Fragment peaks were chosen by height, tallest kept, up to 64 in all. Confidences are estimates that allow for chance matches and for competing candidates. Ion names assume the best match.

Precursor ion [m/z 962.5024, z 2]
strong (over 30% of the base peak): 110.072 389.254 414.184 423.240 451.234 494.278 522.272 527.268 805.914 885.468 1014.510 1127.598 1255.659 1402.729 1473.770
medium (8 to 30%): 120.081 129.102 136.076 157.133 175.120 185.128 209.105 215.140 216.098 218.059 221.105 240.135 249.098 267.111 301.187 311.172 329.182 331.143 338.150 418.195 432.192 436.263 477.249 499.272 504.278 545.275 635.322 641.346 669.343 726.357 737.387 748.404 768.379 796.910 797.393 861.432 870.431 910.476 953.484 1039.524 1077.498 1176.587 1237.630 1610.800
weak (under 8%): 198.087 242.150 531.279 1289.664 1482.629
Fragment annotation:
175.120  y1 +R
389.254  y3 +LT
504.278  y4 +D
635.322  y5 +M
748.404  y6 +I
885.468  y7 +H
1014.510  y8 +E
1127.598  y9 +L
1255.659  y10 +Q
1402.729  y11 +F
1473.770  y12 +A
737.387  y12++
1610.800  y13 +H
805.914  y13++
870.431  y14++ +E
185.128  b2 +AL
451.234  b4 +EH
522.272  b5 +A
669.343  b6 +F
797.393  b7 +Q
910.476  b8 +L
1039.524  b9 +E
1176.587  b10 +H
1289.664  b11 +I
768.379  b13++ +MD
1237.630  y10-H2O
796.910  y13-H2O++
861.432  y14-H2O++
157.133  a2
423.240  a4
494.278  a5
641.346  a6
953.484  prec-H2O++
209.105  int. HA
215.140  int. LT
242.150  int. QL
249.098  int. EH-H2O
267.111  int. EH
338.150  int. EHA
110.072  imm. H
120.081  imm. F
Match: ALEHAFQLEHIMDLTR, probability 99%
Monoisotopic mass: 1922.9673 Da; Mass error: +11.9 ppm; Bond coverage: 13 of 15; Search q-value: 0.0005; Protein's organism: Homo sapiens; Observed mass: 1922.990 Da; Residues whose order the peaks leave open: A1-L2, L14-T15

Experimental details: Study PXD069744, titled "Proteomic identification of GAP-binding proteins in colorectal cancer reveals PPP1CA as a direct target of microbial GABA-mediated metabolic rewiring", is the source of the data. Species: Homo sapiens. The sample: strain: RKO; material: cell lysate; health: colorectal cancer; treatment: glyceraldehyde 3-phosphate. The proteins underwent trypsin digestion. Instrument and fragmentation method: Orbitrap Fusion Lumos, HCD.